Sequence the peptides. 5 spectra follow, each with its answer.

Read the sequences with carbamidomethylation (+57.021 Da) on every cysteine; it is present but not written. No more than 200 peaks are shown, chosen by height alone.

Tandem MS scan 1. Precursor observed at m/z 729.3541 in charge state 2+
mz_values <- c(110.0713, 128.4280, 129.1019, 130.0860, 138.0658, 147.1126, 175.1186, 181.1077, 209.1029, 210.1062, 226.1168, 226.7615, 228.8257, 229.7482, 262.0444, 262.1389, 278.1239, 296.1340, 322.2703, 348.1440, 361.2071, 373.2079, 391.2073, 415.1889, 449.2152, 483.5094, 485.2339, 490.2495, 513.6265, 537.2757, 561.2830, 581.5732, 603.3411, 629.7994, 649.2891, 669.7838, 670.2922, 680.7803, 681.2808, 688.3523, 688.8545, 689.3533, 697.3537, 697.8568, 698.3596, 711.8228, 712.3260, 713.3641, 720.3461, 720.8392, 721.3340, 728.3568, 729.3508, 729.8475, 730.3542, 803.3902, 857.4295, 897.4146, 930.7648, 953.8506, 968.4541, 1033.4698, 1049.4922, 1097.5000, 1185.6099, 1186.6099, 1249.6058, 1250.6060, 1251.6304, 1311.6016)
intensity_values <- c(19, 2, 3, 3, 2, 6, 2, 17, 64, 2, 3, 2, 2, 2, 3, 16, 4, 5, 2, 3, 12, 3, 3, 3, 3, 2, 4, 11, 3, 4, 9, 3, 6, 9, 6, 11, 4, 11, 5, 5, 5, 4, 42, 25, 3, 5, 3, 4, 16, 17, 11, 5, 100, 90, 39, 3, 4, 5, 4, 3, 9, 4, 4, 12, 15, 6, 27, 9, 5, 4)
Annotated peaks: 147.1126 y1, 262.1389 y2, 361.2071 y3, 490.2495 y4, 561.2830 y5, 1049.4922 y9, 1249.6058 y11, 209.1029 b2, 296.1340 b3, 537.2757 b5, 897.4146 b8, 449.2152 b8^2, 968.4541 b9, 1097.5000 b10, 1311.6016 b12, 129.1019 y1-18, 130.0860 y1-17, 857.4295 y8-64, 1185.6099 y11-64, 278.1239 b3-18, 391.2073 b4-18, 181.1077 a2, 697.3537 prec-64^2, 720.3461 prec-18^2, 720.8392 prec-17^2, 729.3508 prec^2, 110.0713 immonium H, 210.1062 b2 isotope, 697.8568 prec-64^2 isotope, 698.3596 prec-64^2 2nd isotope, 729.8475 prec^2 isotope, 730.3542 prec^2 2nd isotope, 1186.6099 y11-64 isotope, 1250.6060 y11 isotope
Proposed sequence: HASIQM[+15.9949]NVAEVDK
ID confidence: 99%
Next best: none
Modified residues: oxidation on M6
Calculated mass: 1456.6980 Da
Residues whose order the peaks leave open: H1-A2, M6-V8

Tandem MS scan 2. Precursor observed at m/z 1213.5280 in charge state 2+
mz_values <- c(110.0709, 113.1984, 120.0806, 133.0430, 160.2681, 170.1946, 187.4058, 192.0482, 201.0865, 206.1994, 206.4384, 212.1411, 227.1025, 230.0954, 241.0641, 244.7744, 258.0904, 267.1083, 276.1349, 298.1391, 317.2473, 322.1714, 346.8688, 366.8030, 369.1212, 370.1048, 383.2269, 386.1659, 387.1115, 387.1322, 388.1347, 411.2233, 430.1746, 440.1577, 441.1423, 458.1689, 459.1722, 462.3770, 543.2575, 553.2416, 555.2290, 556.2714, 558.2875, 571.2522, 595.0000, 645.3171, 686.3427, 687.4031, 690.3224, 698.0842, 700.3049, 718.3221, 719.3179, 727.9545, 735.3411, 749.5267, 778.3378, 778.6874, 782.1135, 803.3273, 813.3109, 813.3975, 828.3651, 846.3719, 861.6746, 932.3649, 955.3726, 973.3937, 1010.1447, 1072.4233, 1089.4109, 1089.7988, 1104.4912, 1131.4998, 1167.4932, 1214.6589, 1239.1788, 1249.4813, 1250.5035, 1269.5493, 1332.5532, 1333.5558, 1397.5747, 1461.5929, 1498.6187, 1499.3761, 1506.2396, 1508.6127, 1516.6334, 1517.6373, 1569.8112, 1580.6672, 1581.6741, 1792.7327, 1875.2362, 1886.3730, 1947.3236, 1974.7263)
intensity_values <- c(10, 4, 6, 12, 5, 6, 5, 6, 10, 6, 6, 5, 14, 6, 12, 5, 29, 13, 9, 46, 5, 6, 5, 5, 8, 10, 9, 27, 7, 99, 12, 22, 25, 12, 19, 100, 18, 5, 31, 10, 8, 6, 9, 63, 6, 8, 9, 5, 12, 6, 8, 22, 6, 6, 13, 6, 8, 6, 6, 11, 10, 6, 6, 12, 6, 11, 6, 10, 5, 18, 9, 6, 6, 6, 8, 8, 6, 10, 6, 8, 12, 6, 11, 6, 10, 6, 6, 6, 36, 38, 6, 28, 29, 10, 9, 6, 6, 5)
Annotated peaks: 386.1659 y3, 556.2714 y5, 803.3273 y7, 1580.6672 y14, 258.0904 b2, 387.1322 b3, 458.1689 b4, 571.2522 b5, 718.3221 b6, 846.3719 b7, 369.1212 b3-18, 440.1577 b4-18, 553.2416 b5-18, 700.3049 b6-18, 828.3651 b7-18, 133.0430 a1, 230.0954 a2, 430.1746 a4, 543.2575 a5, 690.3224 a6, 201.0865 EA internal, 227.1025 PE internal, 267.1083 HE internal, 276.1349 FQ internal, 298.1391 PEA internal, 411.2233 PEAL internal, 558.2875 PEALF internal, 110.0709 immonium H, 120.0806 immonium F, 388.1347 b3 isotope, 459.1722 b4 isotope, 1581.6741 y14 isotope
Proposed sequence: CPEALFQPSFLGM[+15.9949]ESCGIHET
ID confidence: 99%
Next best: none
Modified residues: oxidation on M13
Calculated mass: 2425.0389 Da
Residues whose order the peaks leave open: C1-P2, P8-E14, S15-C16, G17-I18, H19-T21

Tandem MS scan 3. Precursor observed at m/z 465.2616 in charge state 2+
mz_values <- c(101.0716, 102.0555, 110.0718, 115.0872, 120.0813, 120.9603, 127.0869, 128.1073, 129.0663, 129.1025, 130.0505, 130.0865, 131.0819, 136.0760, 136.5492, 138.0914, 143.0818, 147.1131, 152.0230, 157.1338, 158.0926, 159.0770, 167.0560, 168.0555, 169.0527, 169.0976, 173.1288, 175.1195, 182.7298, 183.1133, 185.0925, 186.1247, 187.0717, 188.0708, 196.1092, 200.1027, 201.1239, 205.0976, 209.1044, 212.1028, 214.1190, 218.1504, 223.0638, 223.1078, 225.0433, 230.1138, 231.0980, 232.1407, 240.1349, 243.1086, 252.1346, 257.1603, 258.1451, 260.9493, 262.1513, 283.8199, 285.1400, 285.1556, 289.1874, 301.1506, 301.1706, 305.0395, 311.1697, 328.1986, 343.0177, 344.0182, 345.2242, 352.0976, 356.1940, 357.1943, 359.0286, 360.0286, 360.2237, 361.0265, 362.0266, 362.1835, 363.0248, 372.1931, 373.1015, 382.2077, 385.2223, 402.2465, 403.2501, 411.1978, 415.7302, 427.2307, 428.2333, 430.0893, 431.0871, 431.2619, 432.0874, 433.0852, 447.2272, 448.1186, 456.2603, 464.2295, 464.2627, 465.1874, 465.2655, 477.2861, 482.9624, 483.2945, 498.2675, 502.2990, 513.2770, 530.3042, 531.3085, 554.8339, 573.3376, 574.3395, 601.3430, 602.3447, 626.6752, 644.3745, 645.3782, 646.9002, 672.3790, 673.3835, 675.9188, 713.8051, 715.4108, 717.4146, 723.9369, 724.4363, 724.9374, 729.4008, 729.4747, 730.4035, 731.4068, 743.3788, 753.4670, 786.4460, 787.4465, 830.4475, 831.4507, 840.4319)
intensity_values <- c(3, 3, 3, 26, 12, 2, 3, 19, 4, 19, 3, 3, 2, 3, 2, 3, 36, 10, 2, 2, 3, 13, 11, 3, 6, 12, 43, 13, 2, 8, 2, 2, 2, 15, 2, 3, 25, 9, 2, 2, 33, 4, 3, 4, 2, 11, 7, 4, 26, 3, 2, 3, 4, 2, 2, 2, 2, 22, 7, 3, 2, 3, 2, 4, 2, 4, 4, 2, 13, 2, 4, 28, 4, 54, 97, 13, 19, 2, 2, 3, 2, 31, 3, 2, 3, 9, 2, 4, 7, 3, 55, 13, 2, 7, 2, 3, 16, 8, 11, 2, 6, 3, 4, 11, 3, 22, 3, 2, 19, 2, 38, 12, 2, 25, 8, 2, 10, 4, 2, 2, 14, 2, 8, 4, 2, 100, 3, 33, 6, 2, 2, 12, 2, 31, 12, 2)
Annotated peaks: 175.1195 y1, 232.1407 y2, 345.2242 y3, 402.2465 y4, 530.3042 y5, 601.3430 y6, 672.3790 y7, 729.4008 y8, 830.4475 y9, 415.7302 y9^2, 201.1239 b2, 258.1451 b3, 158.0926 y1-17, 328.1986 y3-17, 385.2223 y4-17, 513.2770 y5-17, 183.1133 b2-18, 240.1349 b3-18, 311.1697 b4-18, 382.2077 b5-18, 173.1288 a2, 456.2603 prec-18^2, 465.2655 prec^2, 200.1027 GAA internal, 212.1028 TGA-18 internal, 230.1138 TGA internal, 301.1506 TGAA internal, 356.1940 QGIG internal, 101.0716 immonium Q, 357.1943 QGIG internal isotope, 403.2501 y4 isotope, 531.3085 y5 isotope, 602.3447 y6 isotope, 673.3835 y7 isotope, 730.4035 y8 isotope, 731.4068 y8 2nd isotope, 831.4507 y9 isotope
Proposed sequence: VTGAAQGIGR
ID confidence: 99%
Next best: none
Modified residues: none
Calculated mass: 928.5090 Da
Residues whose order the peaks leave open: none

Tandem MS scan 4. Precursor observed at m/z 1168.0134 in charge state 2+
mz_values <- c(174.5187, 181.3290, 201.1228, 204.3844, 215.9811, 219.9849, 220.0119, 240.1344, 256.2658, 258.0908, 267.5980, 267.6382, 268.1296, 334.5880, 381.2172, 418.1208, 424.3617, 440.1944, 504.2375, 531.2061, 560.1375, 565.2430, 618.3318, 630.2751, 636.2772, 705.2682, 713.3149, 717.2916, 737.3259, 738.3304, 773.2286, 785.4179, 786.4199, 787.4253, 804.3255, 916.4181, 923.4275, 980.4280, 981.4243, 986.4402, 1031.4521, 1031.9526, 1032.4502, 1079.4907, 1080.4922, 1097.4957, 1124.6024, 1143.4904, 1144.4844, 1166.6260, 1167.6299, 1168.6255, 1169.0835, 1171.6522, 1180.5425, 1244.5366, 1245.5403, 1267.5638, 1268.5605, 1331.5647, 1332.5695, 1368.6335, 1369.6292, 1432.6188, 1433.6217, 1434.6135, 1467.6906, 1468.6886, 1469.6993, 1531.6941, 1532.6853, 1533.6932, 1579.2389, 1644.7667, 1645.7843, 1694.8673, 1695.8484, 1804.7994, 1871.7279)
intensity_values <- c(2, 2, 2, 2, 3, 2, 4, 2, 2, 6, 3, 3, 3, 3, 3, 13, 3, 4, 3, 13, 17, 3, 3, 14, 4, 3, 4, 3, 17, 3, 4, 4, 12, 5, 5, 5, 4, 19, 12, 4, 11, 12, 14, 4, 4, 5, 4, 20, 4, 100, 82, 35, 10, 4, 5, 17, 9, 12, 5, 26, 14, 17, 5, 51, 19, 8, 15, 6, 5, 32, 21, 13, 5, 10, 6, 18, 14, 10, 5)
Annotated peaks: 565.2430 y4, 636.2772 y5, 737.3259 y6, 980.4280 y8, 1143.4904 y9, 1244.5366 y10, 1331.5647 y11, 1432.6188 y12, 1531.6941 y13, 1644.7667 y14, 1804.7994 y15, 1031.4521 y17^2, 1079.4907 y9-64, 1180.5425 y10-64, 1267.5638 y11-64, 1467.6906 y13-64, 986.4402 b9-18, 201.1228 VT internal, 258.0908 PC internal, 418.1208 PCC internal, 531.2061 PCCI internal, 630.2751 PCCIV internal, 738.3304 y6 isotope, 981.4243 y8 isotope, 1031.9526 y17^2 isotope, 1032.4502 y17^2 2nd isotope, 1080.4922 y9-64 isotope, 1144.4844 y9 isotope, 1245.5403 y10 isotope, 1268.5605 y11-64 isotope, 1332.5695 y11 isotope, 1433.6217 y12 isotope, 1434.6135 y12 2nd isotope, 1468.6886 y13-64 isotope, 1469.6993 y13-64 2nd isotope, 1532.6853 y13 isotope, 1533.6932 y13 2nd isotope
Proposed sequence: VSSPCCIVTSTYGWTANM[+15.9949]ER
ID confidence: 99%
Next best: none
Modified residues: oxidation on M18
Calculated mass: 2334.0079 Da
Residues whose order the peaks leave open: V1-S3, P4-C5, G13-W14, N17-R20

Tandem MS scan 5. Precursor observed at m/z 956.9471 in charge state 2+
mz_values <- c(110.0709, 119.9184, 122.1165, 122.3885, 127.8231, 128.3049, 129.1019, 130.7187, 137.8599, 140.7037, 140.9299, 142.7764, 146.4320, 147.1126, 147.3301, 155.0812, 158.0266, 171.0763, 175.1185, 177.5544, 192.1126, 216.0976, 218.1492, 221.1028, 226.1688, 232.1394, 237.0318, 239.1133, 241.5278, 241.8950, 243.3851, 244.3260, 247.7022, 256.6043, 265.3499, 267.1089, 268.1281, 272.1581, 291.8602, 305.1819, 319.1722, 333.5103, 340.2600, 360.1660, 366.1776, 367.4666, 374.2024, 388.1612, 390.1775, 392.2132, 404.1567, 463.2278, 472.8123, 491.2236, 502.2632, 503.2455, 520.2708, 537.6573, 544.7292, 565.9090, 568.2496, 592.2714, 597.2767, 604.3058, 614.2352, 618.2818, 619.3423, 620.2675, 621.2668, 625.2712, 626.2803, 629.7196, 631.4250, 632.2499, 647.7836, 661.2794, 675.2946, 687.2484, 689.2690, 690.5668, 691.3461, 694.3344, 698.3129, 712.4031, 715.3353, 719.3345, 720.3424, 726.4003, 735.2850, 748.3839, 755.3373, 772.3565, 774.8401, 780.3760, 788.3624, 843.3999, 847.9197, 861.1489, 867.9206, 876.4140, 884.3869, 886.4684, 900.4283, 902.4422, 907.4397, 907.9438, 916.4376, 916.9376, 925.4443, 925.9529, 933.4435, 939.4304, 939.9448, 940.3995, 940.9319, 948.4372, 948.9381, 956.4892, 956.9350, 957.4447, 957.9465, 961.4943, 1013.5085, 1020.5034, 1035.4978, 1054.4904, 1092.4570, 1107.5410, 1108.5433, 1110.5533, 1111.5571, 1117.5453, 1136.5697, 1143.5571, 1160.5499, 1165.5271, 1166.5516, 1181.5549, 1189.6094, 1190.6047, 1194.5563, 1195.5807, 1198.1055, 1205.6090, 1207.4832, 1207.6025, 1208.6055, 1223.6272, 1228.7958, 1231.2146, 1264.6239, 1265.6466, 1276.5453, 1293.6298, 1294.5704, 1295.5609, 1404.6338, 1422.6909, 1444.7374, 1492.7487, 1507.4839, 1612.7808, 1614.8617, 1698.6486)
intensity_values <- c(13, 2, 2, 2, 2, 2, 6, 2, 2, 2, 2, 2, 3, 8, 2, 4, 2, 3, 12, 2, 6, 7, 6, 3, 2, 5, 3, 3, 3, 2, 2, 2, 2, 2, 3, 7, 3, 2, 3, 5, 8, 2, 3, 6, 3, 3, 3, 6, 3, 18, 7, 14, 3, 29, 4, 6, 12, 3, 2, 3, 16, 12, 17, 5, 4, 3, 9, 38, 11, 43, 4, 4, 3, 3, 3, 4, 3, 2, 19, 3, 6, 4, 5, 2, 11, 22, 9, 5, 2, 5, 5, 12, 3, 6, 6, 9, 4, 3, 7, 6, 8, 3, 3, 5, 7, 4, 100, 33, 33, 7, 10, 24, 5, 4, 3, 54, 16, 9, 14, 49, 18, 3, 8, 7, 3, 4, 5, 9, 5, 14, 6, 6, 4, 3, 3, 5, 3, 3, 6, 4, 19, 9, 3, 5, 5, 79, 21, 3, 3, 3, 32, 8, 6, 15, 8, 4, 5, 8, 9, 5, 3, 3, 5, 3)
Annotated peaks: 147.1126 y1, 218.1492 y2, 305.1819 y3, 392.2132 y4, 520.2708 y5, 619.3423 y6, 748.3839 y7, 1020.5034 y10, 1107.5410 y11, 1194.5563 y12, 1293.6298 y13, 1422.6909 y14, 780.3760 y15^2, 491.2236 b4, 620.2675 b5, 719.3345 b6, 1165.5271 b11, 1294.5704 b12, 647.7836 b12^2, 129.1019 y1-18, 374.2024 y4-18, 502.2632 y5-18, 503.2455 y5-17, 916.4376 y9-17, 1404.6338 y14-18, 788.3624 b7-18, 1276.5453 b12-18, 463.2278 a4, 592.2714 a5, 691.3461 a6, 948.4372 prec-17^2, 216.0976 QS internal, 239.1133 EH-28 internal, 267.1089 EH internal, 366.1776 HEV internal, 110.0709 immonium H, 621.2668 b5 isotope, 720.3424 b6 isotope, 948.9381 prec-17^2 isotope, 1108.5433 y11 isotope
Proposed sequence: [-17.0265]-QIEHEVSSSGQEVQSSAK
ID confidence: 99%
Next best: none
Modified residues: cyclisation to pyroglutamate on the N-terminus
Calculated mass: 1911.8810 Da
Residues whose order the peaks leave open: Q1-E3, S9-Q11

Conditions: The sample analysed here came from Homo sapiens. The experiment used HCD for fragmentation.